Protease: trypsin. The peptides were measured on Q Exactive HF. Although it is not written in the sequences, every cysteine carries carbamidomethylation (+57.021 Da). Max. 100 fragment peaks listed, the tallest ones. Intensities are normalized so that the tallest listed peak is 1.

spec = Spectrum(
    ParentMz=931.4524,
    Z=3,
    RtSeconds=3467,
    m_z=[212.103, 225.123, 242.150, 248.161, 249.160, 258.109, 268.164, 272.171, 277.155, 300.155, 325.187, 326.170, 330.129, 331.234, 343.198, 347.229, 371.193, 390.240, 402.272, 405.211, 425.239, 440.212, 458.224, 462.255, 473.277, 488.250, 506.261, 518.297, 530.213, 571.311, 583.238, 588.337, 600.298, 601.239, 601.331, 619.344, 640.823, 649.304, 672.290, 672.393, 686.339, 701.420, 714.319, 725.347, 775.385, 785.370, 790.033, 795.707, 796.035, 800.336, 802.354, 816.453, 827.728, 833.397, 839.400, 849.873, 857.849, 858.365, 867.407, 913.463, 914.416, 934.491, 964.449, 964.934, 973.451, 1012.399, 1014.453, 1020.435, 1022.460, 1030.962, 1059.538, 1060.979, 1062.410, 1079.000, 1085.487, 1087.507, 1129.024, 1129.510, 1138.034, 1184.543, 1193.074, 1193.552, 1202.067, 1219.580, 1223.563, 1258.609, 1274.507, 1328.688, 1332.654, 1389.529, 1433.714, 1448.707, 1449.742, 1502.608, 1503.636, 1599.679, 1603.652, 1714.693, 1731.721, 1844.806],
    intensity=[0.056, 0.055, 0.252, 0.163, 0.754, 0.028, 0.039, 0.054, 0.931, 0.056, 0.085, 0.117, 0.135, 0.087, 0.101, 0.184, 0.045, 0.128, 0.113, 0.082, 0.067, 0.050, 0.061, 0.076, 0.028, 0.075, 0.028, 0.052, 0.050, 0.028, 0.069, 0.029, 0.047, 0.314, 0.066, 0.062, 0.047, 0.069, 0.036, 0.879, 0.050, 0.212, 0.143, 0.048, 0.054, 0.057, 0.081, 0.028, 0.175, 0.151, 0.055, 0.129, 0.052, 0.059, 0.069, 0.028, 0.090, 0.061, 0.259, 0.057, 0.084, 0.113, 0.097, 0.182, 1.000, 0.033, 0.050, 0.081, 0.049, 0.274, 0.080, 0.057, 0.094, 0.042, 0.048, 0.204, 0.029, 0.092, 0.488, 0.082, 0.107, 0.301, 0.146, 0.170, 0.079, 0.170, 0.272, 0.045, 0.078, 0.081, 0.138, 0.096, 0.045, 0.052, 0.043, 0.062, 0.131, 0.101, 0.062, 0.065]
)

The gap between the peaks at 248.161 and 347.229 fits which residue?
A residue mass of 99.068, that of valine (V), matches the observed gap of 99.068.

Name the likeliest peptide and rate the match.
  LYIQTIDPDHEDRFDFDPLDVTK, probability 99%

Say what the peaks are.
IQ internal (242.150), y2 (248.161), a2 (249.160), b2 (277.155), IQT-H2O internal (325.187), IDP internal (326.170), IQT internal (343.198), y3 (347.229), b3 (390.240), YIQ internal (405.211), PLDV internal (425.239), QTID internal (458.224), y4 (462.255), YIQT internal (506.261), b4 (518.297), b5-H2O (601.331), b5 (619.344), y6 (672.393), y12-H2O(2+) (725.347), y21(3+) (839.400), y14(2+) (867.407), y8 (934.491), y16-H2O(2+) (964.449), y16-NH3(2+) (964.934), y16(2+) (973.451), y17-NH3(2+) (1022.460), y17(2+) (1030.962), b9 (1059.538), b17(2+) (1060.979), y18-NH3(2+) (1079.000), y18(2+) (1087.507), y19-H2O(2+) (1129.024), y19-NH3(2+) (1129.510), y19(2+) (1138.034), y20-NH3(2+) (1193.552), y20(2+) (1202.067), b20(2+) (1223.563), y21(2+) (1258.609)